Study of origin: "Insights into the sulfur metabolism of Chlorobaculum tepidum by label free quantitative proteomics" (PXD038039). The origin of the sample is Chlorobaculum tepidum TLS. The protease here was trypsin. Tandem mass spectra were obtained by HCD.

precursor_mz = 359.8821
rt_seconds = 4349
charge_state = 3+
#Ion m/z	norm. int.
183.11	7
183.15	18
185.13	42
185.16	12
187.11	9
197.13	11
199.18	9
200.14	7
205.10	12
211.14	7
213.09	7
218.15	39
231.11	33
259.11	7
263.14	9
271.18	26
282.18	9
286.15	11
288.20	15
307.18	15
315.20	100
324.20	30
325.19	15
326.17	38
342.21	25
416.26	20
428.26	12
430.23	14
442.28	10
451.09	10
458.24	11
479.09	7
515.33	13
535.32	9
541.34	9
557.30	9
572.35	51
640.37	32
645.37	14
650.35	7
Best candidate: LN(-nh3)VKPLDPAK, 0.65
Ions assigned:
mz,ion
183.11,a2
200.14,y2-18
218.15,y2
282.18,a3
315.20,y3
325.19,int N(-nh3)VK
326.17,int PLD
430.23,y4
535.32,b5
640.37,y6